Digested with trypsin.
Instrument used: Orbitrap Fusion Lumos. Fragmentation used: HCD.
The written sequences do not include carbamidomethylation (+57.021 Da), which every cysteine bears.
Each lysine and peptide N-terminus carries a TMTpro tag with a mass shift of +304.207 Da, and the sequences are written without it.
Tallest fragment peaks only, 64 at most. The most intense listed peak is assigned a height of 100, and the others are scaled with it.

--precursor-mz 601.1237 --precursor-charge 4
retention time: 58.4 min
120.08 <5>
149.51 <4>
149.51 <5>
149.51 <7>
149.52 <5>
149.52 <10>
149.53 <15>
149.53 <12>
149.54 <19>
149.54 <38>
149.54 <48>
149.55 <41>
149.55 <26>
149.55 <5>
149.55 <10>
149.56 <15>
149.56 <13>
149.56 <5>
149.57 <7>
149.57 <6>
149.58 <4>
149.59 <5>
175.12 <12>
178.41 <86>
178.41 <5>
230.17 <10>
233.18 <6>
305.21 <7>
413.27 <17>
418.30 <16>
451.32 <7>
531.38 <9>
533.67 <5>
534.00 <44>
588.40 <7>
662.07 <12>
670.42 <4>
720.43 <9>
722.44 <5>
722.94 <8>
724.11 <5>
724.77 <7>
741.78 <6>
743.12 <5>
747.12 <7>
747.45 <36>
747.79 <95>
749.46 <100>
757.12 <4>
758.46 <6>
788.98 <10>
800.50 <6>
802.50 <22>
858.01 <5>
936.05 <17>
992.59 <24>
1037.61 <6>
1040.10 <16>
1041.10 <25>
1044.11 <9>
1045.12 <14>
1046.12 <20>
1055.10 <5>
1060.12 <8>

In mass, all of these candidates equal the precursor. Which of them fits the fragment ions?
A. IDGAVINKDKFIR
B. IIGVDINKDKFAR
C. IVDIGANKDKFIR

Choose B, IIGVDINKDKFAR. In terms of matched b and y ions, the counts are 5 for A, 15 for B and 8 for C.

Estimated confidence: very high
What each peak is:
534.00 y8+++
992.59 y12++
802.50 b5+
936.05 y11++
413.27 y4++
418.30 b1+
175.12 y1+
662.07 y12+++
788.98 b9++
531.38 b2+
588.40 b3+
305.21 intact tag
800.50 y8++
743.12 b12+++
120.08 imm F
858.01 y9++
670.42 b10+++